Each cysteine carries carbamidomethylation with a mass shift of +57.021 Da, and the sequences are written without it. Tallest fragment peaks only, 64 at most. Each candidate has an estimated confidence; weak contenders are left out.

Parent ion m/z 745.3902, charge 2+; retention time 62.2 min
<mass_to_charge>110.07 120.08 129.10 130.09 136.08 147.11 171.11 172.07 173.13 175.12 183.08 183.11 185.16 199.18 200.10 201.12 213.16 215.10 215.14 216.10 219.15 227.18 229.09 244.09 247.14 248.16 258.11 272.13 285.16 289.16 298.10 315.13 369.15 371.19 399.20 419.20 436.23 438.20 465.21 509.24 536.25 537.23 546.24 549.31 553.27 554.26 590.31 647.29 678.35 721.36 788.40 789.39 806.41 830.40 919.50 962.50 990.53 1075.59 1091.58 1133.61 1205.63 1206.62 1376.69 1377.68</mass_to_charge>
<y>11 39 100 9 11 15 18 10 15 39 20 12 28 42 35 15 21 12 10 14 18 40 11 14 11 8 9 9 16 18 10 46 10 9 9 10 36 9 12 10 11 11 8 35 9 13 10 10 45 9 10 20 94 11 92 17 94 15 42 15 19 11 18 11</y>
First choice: IGNNTAIQEIFNR (99%)
Modified residues: none
Calculated monoisotopic mass: 1488.7685 Da
Precursor error: -1.8 ppm
Explained intensity: 52%
Protein's organism: Homo sapiens
Assignments: 990.53 (y8); 806.41 (y6); 919.50 (y7); 678.35 (y5); 1091.58 (y9); 175.12 (y1); 120.08 (imm. F); 436.23 (y3); 549.31 (y4); 789.39 (y6-NH3); 1205.63 (y10); 289.16 (y2); 171.11 (b2); 1376.69 (y12); 285.16 (b3); 216.10 (internal NT); 554.26 (b6-NH3); 229.09 (internal NN); 788.40 (y6-H2O); 172.07 (internal GN); 419.20 (y3-NH3); 399.20 (b4); 272.13 (y2-NH3); 553.27 (b6-H2O); 258.11 (internal QE); 371.19 (internal IQE)

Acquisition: Sample species: Homo sapiens. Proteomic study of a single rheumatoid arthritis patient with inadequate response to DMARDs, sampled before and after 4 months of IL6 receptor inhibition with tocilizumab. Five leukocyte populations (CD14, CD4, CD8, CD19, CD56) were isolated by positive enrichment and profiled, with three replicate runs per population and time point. The fragmentation method was HCD.